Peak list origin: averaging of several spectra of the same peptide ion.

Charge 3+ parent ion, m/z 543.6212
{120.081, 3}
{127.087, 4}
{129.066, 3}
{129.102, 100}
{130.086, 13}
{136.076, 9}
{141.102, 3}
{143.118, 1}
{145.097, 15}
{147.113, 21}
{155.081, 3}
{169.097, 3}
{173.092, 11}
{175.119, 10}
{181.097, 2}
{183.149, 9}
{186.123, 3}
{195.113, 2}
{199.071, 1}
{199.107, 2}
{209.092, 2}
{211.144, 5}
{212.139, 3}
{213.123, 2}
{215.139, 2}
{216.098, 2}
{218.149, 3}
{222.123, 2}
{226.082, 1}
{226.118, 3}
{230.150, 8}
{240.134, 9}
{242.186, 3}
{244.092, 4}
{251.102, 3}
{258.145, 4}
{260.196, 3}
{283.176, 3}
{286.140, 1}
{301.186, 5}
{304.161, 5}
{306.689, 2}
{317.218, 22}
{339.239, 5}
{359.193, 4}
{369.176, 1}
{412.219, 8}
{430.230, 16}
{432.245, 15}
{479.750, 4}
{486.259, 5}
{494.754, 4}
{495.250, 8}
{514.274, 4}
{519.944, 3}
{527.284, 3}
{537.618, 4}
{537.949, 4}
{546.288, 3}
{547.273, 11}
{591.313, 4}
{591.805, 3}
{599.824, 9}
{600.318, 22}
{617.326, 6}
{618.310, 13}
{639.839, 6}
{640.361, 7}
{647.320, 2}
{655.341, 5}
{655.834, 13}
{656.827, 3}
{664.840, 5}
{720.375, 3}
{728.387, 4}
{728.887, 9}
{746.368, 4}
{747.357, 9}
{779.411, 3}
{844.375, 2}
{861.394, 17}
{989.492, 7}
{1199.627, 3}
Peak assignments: 129.10 (y1-H2O), 600.32 (y11++), 317.22 (y3), 147.11 (y1), 861.39 (y8), 430.23 (b4), 432.25 (y4), 145.10 (a2), 618.31 (y6), 130.09 (y1-NH3), 655.83 (y12-H2O++), 547.27 (y5), 173.09 (b2), 240.13 (int(KE-H2O)), 747.36 (y7), 183.15 (int(PI-CO)), 728.89 (y13++), 495.25 (y9++), 230.15 (int(TK)), 412.22 (b4-H2O), 640.36 (b6), 989.49 (y9), 339.24 (int(PIK)), 664.84 (y12++), 486.26 (y13+++), 211.14 (int(PI)), 301.19 (b3), 537.95 (p-NH3+++), 359.19 (int(TKE)), 244.09 (int(NE)), 591.31 (y11-H2O++), 258.15 (int(KE)), 537.62 (p-H2O+++), 527.28 (b5), 1199.63 (y11), 779.41 (y14++), 519.94 (y14+++), 242.19 (y2-H2O), 591.81 (y11-NH3++), 260.20 (y2), 212.14 (int(TK-H2O)), 283.18 (b3-H2O), 656.83 (b12++), 720.38 (y13-NH3++), 155.08 (b2-H2O), 844.38 (y8-NH3), 216.10 (int(NE-CO)), 286.14 (int(N[+0.9840]GL)), 226.08 (int(NE-H2O))
Putative IDs:
1) ATKEPIKNEAN[+0.9840]N[+0.9840]GLK (90%)
2) ATKEPIKN[+0.9840]EANN[+0.9840]GLK (10%)
Mods: deamidation on N11 and deamidation on N12
Molecular formula: C69H117N19O26
Calculated mass: 1627.8417 Da
Protein match: Peptidyl-prolyl cis-trans isomerase B (ppiB, P23869)
Location: 63-77
Taxon: Escherichia coli
Residues whose order the peaks leave open: none

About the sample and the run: The origin of the sample is Escherichia coli. Note that fragmentation was by HCD.